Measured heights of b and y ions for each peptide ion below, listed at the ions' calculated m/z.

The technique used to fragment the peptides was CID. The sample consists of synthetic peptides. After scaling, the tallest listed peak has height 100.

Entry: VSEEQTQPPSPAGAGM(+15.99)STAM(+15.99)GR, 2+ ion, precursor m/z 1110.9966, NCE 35
[1419.635] 100 y15
[802.358] 30 b7
[785.328] 14 y7
[1138.498] 13 y12
[970.408] 6 y10
[1083.495] 6 b10
[710.321] 5 y15(2+)
[573.251] 4 b5
[842.349] 4 y8
[638.293] 3 y6
[674.299] 3 b6
[1251.585] 3 b12
[1322.583] 3 y14
[1547.694] 3 y16
[1225.530] 2 y13
[1379.644] 2 b14
[1648.742] 2 y17
[888.904] 1 y18(2+)
[899.411] 1 b8
[913.387] 1 y9

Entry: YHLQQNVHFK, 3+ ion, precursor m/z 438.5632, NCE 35
[507.280] 100 y8(2+)
[301.130] 81 b2
[575.809] 35 y9(2+)
[530.309] 28 y4
[294.181] 26 y2
[414.214] 26 b3
[644.352] 26 y5
[442.225] 20 b7(2+)
[542.272] 20 b4
[510.754] 19 b8(2+)
[584.288] 17 b9(2+)
[772.410] 16 y6
[431.240] 15 y3
[392.690] 14 b6(2+)
[450.738] 11 y7(2+)
[784.374] 11 b6
[670.331] 8 b5
[271.640] 7 b4(2+)
[883.442] 7 b7
[322.679] 5 y5(2+)
[335.669] 5 b5(2+)
[386.709] 5 y6(2+)
[147.113] 4 y1
[216.124] 4 y3(2+)
[265.658] 4 y4(2+)
[900.469] 1 y7

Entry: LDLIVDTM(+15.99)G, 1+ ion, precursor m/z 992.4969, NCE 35
[917.465] 100 b8
[770.429] 51 b7
[538.218] 31 y5
[554.355] 26 b5
[669.382] 22 b6
[651.302] 10 y6
[342.202] 9 b3
[455.286] 9 b4
[764.386] 9 y7
[439.149] 7 y4
[324.122] 3 y3
[879.413] 1 y8

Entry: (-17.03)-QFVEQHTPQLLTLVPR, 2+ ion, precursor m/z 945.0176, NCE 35
[1036.651] 100 y9
[809.435] 92 b14(2+)
[853.384] 43 b7
[1137.699] 33 y10
[752.336] 18 b6
[1617.864] 16 b14
[1274.758] 15 y11
[585.372] 13 y5
[811.540] 11 y7
[698.456] 9 y6
[1304.663] 8 b11
[759.901] 6 b13(2+)
[272.172] 5 y2
[371.240] 5 y3
[1191.579] 5 b10
[637.883] 4 y11(2+)
[766.433] 4 y13(2+)
[1518.795] 4 b13
[358.176] 3 b3
[484.324] 3 y4
[487.219] 3 b4
[701.912] 3 y12(2+)
[815.967] 3 y14(2+)
[1078.495] 3 b9
[889.502] 2 y15(2+)
[539.751] 1 b9(2+)
[615.277] 1 b5
[703.359] 1 b12(2+)
[1402.817] 1 y12
[1405.711] 1 b12

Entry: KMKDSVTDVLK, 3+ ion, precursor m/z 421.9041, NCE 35
[575.340] 100 y5
[568.305] 84 y10(2+)
[359.265] 32 y3
[453.223] 32 b8(2+)
[559.300] 32 b10(2+)
[147.113] 21 y1
[474.292] 21 y4
[502.785] 21 y9(2+)
[260.143] 16 b2
[288.174] 16 y5(2+)
[345.186] 11 b6(2+)
[395.710] 11 b7(2+)
[503.265] 11 b4
[130.575] 5 b2(2+)
[252.136] 5 b4(2+)
[388.238] 5 b3

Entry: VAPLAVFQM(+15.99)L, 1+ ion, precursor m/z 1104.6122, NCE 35
[934.507] 100 y8
[973.518] 54 b9
[826.482] 23 b8
[554.264] 21 y4
[698.424] 20 b7
[551.355] 11 b6
[653.333] 8 y5
[452.287] 6 b5
[724.370] 6 y6
[407.196] 4 y3
[381.250] 2 b4

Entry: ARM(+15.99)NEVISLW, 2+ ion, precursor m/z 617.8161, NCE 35
[830.419] 100 b7
[1030.535] 93 b9
[515.771] 78 b9(2+)
[205.097] 47 y1
[917.451] 39 b8
[405.213] 30 y3
[717.335] 30 b6
[459.229] 28 b8(2+)
[318.181] 20 y2
[518.297] 19 y4
[415.713] 4 b7(2+)
[860.451] 3 y7
[375.181] 2 b3
[489.224] 2 b4
[228.146] 1 b2
[359.171] 1 b6(2+)

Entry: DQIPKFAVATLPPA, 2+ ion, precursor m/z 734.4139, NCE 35
[1184.667] 100 b11
[284.160] 58 y3
[689.890] 34 b13(2+)
[641.364] 17 b12(2+)
[569.329] 7 y6
[1071.583] 7 b10
[899.499] 6 b8
[592.837] 5 b11(2+)
[668.398] 5 y7
[1111.651] 5 y11
[676.900] 4 y13(2+)
[397.245] 3 y4
[970.536] 3 b9
[357.177] 2 b3
[536.295] 2 b10(2+)
[556.329] 2 y11(2+)
[612.871] 2 y12(2+)
[244.093] 1 b2
[582.325] 1 b5